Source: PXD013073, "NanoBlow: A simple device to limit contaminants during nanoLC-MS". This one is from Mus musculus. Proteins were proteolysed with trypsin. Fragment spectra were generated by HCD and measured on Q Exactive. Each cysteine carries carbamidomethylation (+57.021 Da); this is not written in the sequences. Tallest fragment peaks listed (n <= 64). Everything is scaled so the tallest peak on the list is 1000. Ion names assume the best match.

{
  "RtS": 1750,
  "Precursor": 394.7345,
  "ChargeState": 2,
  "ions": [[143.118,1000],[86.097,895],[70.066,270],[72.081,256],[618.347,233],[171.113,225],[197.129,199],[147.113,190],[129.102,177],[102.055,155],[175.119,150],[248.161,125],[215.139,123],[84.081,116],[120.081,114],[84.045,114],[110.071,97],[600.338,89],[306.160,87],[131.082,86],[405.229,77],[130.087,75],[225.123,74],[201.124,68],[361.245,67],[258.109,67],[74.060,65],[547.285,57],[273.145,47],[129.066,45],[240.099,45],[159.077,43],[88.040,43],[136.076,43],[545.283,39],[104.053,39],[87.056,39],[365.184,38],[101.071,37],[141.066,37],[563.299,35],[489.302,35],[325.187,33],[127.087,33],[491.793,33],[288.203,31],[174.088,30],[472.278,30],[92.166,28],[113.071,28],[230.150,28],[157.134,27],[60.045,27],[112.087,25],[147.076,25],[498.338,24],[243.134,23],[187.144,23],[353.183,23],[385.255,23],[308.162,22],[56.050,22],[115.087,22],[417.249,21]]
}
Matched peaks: a2 at 143.12 | immonium L/I at 86.10 | y5 at 618.35 | b2 at 171.11 | LT-H2O internal at 197.13 | y1 at 147.11 | y1-H2O at 129.10 | immonium E at 102.06 | y2 at 248.16 | LT internal at 215.14 | immonium K-NH3 at 84.08 | immonium E-H2O at 84.05 | y5-H2O at 600.34 | y1-NH3 at 130.09 | LE-H2O internal at 225.12 | y3 at 361.25 | EQ internal at 258.11 | immonium T at 74.06 | EQ-H2O internal at 240.10 | immonium Q at 101.07 | y4 at 489.30 | y4-NH3 at 472.28 | y2-H2O at 230.15 | LE internal at 243.13 | LT-CO internal at 187.14
Leading candidate: GLEQLTK (confidence 0.99)
Molecular formula: C34H61N9O12; Calculated monoisotopic mass: 787.4440 Da; Matched intensity: 66%; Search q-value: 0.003; Neutral mass: 787.454 Da; Order not shown by the fragments: G1-L2